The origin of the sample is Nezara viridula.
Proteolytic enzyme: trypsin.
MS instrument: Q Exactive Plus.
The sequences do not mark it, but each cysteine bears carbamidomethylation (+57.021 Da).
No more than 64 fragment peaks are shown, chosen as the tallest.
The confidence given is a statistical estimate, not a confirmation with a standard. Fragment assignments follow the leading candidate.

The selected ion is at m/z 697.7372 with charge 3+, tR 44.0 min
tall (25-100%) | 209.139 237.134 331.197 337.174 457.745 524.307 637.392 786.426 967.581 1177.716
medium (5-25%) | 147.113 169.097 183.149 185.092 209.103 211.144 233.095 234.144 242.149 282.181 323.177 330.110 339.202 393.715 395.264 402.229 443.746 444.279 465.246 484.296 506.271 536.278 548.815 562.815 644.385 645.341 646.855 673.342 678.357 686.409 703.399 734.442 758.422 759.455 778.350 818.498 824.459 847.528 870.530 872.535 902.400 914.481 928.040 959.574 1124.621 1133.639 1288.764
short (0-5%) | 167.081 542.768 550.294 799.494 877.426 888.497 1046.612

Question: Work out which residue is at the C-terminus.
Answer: The residue is lysine (K).

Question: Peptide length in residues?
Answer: The peptide is 19 residues long.

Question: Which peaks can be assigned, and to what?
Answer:
- y1+, 147.11
- internal PS-H2O, 167.08
- internal PA, 169.10
- internal PI-CO, 183.15
- internal PS, 185.09
- internal AH, 209.10
- a2+, 209.14
- internal PI, 211.14
- y2+, 234.14
- b2+, 237.13
- internal IQ, 242.15
- internal IPA, 282.18
- y3+, 331.20
- b6++, 337.17
- internal IQP, 339.20
- b7++, 393.72
- internal IPAI, 395.26
- y4+, 444.28
- b8++, 457.75
- b4+, 465.25
- y9++, 484.30
- b9++, 506.27
- internal PAILE, 524.31
- b5+, 536.28
- b10++, 562.82
- internal PAILEI, 637.39
- y12-H2O++, 644.39
- a6+, 645.34
- b12++, 646.86
- b6+, 673.34
- y6+, 686.41
- b13++, 703.40
- b7+, 786.43
- y7+, 799.49
- b15++, 824.46
- y8+, 870.53
- b8+, 914.48
- y17++, 928.04
- y9+, 967.58
- b10+, 1124.62
- y11+, 1177.72
- y12-NH3+, 1288.76

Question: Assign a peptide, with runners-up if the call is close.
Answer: HVIDAHIQPIPAILEIPSK - 0.99

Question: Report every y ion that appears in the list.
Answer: y1, y2, y3, y4, y6, y7, y8, y9, y11 and y17.

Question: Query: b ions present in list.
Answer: b2, b4, b5, b6, b7, b8, b9, b10, b12, b13 and b15.

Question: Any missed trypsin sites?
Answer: Missed cleavages: none.

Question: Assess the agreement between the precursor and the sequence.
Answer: The m/z should be 697.7369 in theory, so the error is +0.5 ppm.